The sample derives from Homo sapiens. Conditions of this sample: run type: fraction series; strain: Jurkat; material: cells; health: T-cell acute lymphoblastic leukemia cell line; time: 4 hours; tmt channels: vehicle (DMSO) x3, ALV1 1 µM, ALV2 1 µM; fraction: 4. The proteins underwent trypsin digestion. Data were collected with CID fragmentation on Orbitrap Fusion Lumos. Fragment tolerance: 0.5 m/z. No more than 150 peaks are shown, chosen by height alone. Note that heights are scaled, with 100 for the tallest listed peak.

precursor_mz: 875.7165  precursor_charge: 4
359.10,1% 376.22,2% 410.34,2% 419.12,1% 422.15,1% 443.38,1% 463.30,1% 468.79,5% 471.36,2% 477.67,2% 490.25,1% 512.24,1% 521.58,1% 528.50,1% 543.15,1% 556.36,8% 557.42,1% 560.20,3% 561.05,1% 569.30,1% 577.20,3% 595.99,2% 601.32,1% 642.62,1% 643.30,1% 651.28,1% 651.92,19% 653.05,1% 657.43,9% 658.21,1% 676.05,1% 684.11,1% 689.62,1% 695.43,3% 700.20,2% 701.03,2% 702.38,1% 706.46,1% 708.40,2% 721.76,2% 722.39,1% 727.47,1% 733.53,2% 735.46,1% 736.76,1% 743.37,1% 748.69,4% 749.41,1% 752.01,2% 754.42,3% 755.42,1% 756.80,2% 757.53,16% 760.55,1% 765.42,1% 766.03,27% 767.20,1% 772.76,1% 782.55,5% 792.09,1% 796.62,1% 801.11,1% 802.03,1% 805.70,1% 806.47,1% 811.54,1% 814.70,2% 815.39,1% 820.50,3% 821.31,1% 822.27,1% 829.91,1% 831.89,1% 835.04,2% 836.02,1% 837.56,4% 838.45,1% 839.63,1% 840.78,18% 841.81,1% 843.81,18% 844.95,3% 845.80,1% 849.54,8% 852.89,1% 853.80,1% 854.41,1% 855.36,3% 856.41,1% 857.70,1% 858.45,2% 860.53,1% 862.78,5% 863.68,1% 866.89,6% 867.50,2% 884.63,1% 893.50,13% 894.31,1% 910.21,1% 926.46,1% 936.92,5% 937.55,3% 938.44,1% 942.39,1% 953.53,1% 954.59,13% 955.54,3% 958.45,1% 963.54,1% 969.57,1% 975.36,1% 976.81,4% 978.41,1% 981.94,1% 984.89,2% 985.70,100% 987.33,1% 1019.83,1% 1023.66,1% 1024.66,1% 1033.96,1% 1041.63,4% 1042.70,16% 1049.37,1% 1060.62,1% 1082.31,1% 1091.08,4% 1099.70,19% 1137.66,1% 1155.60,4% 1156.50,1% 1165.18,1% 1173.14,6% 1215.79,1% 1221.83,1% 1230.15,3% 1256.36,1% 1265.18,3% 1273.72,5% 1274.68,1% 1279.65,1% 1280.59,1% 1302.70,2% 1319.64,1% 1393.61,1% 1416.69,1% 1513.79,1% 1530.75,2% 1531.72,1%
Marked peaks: 752.01 is y12++ | 893.50 is y15++ +PSV | 936.92 is y16++ +S | 985.70 is y17++ +P | 657.43 is y17+++ | 1042.70 is y18++ +N | 1173.14 is y20++ +FN | 1230.15 is y21++ +N | 1273.72 is y22++ +S | 556.36 is b3 +(tmt)-VNL | 754.42 is b5 +PT | 954.59 is b7 +TV | 1041.63 is b8 +S | 1155.60 is b9 +N | 766.03 is b12++ +FNN | 837.56 is b6-H2O | 651.92 is y10++ or b10++ | 843.81 is y22-H2O+++ or y22-NH3+++ | 1099.70 is y19++ or b19++ | 557.42 is b3 isotope | 755.42 is b5 isotope | 838.45 is b6-H2O isotope | 955.54 is b7 isotope | 1156.50 is b9 isotope
Putative peptide: (tmt)-VNLPTTVSNFNNPSPSVVTATTSVHESNK(tmt)
Probability: 99%
Could also be: nothing close
Chemical formula: C146[13C]8H249N39[15N]2O51
Calculated mass: 3498.8360 Da
Explained intensity: 56%
Bonds covered: 10 of 28
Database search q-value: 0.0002
Species: Homo sapiens